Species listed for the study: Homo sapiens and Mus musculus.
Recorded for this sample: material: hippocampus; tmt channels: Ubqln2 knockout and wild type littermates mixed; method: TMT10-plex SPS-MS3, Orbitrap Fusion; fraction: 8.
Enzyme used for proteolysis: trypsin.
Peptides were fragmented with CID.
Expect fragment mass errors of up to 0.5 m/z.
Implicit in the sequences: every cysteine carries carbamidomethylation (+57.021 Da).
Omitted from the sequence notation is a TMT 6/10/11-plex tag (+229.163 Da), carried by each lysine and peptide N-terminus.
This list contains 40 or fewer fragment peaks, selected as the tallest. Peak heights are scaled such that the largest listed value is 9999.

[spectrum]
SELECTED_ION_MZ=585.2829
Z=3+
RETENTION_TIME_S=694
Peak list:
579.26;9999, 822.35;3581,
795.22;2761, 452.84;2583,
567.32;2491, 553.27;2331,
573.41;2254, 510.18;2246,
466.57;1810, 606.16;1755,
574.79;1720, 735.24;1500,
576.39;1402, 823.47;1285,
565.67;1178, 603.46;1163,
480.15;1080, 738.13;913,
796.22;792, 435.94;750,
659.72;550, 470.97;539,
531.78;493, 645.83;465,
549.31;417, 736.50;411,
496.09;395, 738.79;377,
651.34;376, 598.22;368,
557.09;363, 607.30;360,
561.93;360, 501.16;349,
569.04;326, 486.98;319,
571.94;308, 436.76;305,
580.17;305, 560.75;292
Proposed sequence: SGNYSGHSEGISSSR (0.99)
Mods: only the fixed ones; Chemical formula: C68[13C]4H113N22[15N]O28; Monoisotopic mass: 1752.8230 Da; Intensity explained: 67%; Bond coverage: 7 of 14; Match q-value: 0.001; Source protein: Rho GTPase-activating protein 21 (Arhgap21, Q6DFV3); Protein positions: 343-357; Protein's organism: Mus musculus; Neutral mass: 1752.827 Da
Ion assignments: {"435.94": "y4", "436.76": "y4 isotope", "466.57": "b7^2+", "480.15": "y9^2+", "510.18": "b8^2+", "549.31": "y5", "565.67": "b9-18^2+", "574.79": "b9^2+", "579.26": "parent-18^3+", "603.46": "b10^2+", "606.16": "y6", "607.30": "y6 isotope", "659.72": "b11^2+", "735.24": "y7", "738.13": "b5", "795.22": "b6", "796.22": "b6 isotope", "822.35": "y8", "823.47": "y8 isotope"}